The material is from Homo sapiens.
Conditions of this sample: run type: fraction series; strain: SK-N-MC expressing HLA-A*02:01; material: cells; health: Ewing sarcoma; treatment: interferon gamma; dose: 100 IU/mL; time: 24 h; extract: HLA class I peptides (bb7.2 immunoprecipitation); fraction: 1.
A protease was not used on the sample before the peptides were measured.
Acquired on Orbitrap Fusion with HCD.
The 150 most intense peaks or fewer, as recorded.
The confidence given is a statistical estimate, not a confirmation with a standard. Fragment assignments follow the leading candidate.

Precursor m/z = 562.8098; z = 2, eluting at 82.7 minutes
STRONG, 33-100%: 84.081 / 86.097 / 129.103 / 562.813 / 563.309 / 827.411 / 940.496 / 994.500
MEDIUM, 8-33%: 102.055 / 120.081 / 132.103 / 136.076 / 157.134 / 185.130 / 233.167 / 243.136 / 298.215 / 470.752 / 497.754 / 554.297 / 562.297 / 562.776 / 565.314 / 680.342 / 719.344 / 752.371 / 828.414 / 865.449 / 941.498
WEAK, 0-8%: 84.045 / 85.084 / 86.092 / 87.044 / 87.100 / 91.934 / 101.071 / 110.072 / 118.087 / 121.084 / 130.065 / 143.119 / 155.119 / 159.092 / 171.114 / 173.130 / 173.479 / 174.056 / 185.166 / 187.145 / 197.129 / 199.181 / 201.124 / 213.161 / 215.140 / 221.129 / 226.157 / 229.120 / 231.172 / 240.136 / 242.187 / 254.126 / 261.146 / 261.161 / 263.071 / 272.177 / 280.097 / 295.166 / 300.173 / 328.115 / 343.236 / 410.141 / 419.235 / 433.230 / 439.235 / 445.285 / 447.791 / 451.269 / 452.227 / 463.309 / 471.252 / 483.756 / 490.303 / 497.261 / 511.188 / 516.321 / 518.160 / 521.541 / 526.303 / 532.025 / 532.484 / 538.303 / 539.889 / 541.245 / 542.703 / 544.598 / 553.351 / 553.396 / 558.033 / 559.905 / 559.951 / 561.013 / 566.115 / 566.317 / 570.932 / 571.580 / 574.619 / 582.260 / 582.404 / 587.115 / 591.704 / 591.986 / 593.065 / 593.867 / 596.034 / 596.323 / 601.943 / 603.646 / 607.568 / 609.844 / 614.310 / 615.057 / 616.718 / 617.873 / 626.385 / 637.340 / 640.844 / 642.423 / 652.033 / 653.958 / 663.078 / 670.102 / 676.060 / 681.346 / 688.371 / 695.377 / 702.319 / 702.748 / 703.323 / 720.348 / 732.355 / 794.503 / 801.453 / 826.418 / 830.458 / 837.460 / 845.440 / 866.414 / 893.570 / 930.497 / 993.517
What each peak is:
- immonium L/I, 86.097
- y6, 827.411
- parent++, 562.813
- y7, 940.496
- y1, 132.103
- a2, 157.134
- immonium F, 120.081
- b2, 185.130
- y4, 565.314
- y5, 680.342
- y7++, 470.752
- y6 13C, 828.414
- immonium Y, 136.076
- y7 13C, 941.498
- b3, 298.215
- parent-NH3++, 554.297
- int. LF-CO, 233.167
- y7++ 13C, 471.252
- y5 13C, 681.346
- b8, 993.517
- y4 13C, 566.317
- immonium L/I 13C, 87.100
- int. LF, 261.161
- b8++, 497.261
- immonium F 13C, 121.084
- b7, 830.458
- y3, 451.269
- y2, 295.166
- b4, 445.285
Sequences that fit:
* ALLFDNRYL: confident
Chemical formula: C53H81N13O14 | Calculated monoisotopic mass: 1123.6026 Da | Matched intensity: 47% | Cleavages seen: 7 of 8 | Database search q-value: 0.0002 | Taxon: Homo sapiens | Neutral mass: 1123.605 Da | Order taken from the database: A1-L2
Probable second peptide in the scan: KLTFM[Oxidation]DLEL, charge 2, m/z 563.30; its peaks: b2 242.187, y2 261.146, b3 343.236, b4 490.303, b5 637.340, b6 752.371, b7 865.449, b8 994.500